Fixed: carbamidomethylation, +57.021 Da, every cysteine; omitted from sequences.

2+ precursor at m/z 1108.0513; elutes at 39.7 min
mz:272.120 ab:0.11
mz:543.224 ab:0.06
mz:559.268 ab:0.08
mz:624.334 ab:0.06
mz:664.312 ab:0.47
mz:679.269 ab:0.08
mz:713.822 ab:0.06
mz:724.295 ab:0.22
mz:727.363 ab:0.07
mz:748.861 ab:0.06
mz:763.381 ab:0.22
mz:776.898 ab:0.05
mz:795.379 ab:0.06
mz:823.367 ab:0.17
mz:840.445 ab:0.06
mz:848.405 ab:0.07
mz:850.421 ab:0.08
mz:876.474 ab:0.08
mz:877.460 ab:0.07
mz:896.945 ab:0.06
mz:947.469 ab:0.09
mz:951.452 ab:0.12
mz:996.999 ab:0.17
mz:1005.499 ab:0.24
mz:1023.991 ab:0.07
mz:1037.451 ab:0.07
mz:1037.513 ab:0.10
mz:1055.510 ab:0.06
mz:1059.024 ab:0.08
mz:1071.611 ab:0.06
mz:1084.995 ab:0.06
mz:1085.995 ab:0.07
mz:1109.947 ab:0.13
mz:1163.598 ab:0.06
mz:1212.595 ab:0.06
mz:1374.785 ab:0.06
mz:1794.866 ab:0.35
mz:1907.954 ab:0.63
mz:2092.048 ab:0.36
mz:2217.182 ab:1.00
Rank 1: VACETYVKTGMVLVGGEITTS
Conf.: 0.90
Calculated mass: 2214.0912 Da | Precursor mass error: -1.4 ppm | Share of listed intensity explained: 45% | Cleavages seen: 9 of 20 | Taxon: Escherichia coli | Precursor neutral mass: 2214.088 Da | Stretches of unproven order: V1-Y6, G10-V12, G15-E17, T19-S21
What each peak is:
| m/z | ion |
|---|---|
| 664.312 | y7 |
| 763.381 | y8 |
| 876.474 | y9 |
| 1163.598 | y12 |
| 724.295 | b6 |
| 823.367 | b7 |
| 951.452 | b8 |
| 1794.866 | b17 |
| 1907.954 | b18 |
| 543.224 | b5-H2O |
| 2092.048 | b20-H2O |

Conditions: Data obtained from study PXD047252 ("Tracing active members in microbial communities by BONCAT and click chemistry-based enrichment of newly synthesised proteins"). The study's record names Saccharomyces cerevisiae and Escherichia coli str. K-12 substr. W3110. Sample conditions: extract: newly synthesised protein eluate (amino acid-blocked streptavidin beads). Peptides were produced with trypsin as the protease. The instrument was Bruker Daltonics timsTOF series.